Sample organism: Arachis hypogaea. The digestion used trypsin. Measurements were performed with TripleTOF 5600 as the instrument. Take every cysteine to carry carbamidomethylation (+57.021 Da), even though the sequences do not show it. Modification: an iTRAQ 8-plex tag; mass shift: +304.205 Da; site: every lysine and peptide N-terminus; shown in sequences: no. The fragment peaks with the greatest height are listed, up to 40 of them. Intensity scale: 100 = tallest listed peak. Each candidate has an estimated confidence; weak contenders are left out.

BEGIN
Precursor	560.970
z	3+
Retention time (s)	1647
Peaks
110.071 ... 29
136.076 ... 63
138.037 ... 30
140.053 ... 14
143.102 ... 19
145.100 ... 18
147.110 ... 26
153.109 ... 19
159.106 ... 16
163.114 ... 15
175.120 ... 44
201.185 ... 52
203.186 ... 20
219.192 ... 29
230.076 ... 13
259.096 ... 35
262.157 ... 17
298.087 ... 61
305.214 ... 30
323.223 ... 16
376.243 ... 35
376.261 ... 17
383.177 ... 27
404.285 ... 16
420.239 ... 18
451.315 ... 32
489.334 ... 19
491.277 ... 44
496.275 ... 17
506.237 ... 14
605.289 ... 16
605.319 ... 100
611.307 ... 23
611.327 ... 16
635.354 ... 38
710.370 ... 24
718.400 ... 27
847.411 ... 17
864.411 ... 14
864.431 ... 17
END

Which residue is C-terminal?
Residue: arginine (R).

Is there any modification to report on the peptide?
Modifications to report: none.

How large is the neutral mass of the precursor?
1679.888 Da, i.e. (m/z − 1.00728) × 3.

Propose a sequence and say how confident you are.
ADNIVNDAEFIR (secure, 99%)

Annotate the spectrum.
ion	m/z
y1	175.12
y5	635.35
y7	864.43
b1	376.24
b2	491.28
b3	605.32
b4	718.40
y7-NH3	847.41
whole tag	305.21